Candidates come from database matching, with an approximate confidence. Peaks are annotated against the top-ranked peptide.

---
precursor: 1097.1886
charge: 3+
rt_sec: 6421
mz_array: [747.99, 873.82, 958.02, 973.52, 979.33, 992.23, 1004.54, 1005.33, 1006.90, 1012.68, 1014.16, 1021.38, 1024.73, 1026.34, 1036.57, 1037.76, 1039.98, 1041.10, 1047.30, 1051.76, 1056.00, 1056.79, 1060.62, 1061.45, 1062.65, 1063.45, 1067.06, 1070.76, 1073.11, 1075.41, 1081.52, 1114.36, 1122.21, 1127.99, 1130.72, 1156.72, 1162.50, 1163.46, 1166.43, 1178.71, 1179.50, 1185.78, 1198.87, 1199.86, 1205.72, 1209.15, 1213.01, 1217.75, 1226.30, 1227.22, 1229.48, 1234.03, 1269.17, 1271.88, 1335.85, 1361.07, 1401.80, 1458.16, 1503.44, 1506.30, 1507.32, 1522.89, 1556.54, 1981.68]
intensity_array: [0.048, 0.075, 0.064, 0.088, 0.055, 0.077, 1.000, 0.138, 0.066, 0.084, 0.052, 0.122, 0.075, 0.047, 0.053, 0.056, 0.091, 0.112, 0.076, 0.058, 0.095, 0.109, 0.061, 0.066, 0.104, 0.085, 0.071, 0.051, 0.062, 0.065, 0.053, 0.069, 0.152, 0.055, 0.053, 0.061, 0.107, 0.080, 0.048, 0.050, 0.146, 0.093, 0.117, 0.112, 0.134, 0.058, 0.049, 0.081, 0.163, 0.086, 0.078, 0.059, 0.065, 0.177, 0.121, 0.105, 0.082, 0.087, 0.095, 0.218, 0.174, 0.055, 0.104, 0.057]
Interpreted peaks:
1062.65,y9
1401.80,y12
873.82,y15 2+
1122.21,y19 2+
1178.71,y20 2+
1271.88,y21 2+
1335.85,y22 2+
1458.16,y24 2+
1506.30,y25 2+
1004.54,y25 3+
958.02,y17-H2O 2+
1063.45,y9 isotope
Hits:
1. FMPIMQWLYFDALECLPEDKEALTEEK (probable, 90%)
Precursor error: +0.2 ppm
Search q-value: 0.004
Neutral mass: 3288.544 Da
Residues whose order the peaks leave open: F1-M2, I4-M5, Y9-A12, L13-C15, L16-E18, D19-K27

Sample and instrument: The peptides come from proteins digested with trypsin. Frag. method: CID. Fragment masses are of low resolution, good to about 0.5 m/z.